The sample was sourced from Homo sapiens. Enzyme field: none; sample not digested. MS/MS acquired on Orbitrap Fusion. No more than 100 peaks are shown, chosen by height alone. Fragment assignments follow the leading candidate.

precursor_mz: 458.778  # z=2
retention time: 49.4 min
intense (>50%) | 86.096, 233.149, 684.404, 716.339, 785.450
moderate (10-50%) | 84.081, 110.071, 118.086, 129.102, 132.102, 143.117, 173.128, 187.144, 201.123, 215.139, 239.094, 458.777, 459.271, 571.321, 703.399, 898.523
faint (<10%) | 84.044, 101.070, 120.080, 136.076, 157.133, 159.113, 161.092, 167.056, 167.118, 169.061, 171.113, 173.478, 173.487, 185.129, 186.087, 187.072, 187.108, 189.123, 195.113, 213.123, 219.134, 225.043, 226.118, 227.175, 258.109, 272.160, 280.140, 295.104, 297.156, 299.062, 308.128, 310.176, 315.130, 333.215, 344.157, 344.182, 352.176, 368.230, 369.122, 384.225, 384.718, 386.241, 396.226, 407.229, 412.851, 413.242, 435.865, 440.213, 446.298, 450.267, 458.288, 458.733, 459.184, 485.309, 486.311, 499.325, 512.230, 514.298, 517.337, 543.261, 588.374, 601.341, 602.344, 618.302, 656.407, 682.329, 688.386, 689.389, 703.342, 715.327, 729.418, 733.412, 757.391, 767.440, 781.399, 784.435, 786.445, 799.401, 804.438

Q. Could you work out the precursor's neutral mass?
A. Applying (m/z − 1.00728) × 2 yields 915.541 Da.

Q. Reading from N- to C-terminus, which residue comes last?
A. Leucine or isoleucine, i.e. L/I.

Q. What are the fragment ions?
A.
132.10: y1 +L
233.15: y2 +T
386.24: b4
514.30: b5 +Q
571.32: b6 +G
684.40: b7 +I
785.45: b8 +T
215.14: y2-H2O
368.23: b4-H2O
767.44: b8-H2O
384.23: b8-H2O++
384.72: b8-NH3++
656.41: a7
450.27: parent-NH3++
458.78: parent++
272.16: int. GIT
344.16: int. SAQG
84.04: immonium Q-NH3
84.08: immonium K-NH3
86.10: immonium L/I
101.07: immonium Q

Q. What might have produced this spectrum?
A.
#1 KVSAQGITL (99%)

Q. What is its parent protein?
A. Tensin-1 (TNS1, Q9HBL0), residues 1744 to 1752; number of other genes with the same peptide: 2.

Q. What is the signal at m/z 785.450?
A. The signal at m/z 785.450 is annotated b8: the first 8 residues (KVSAQGIT), charge 1+.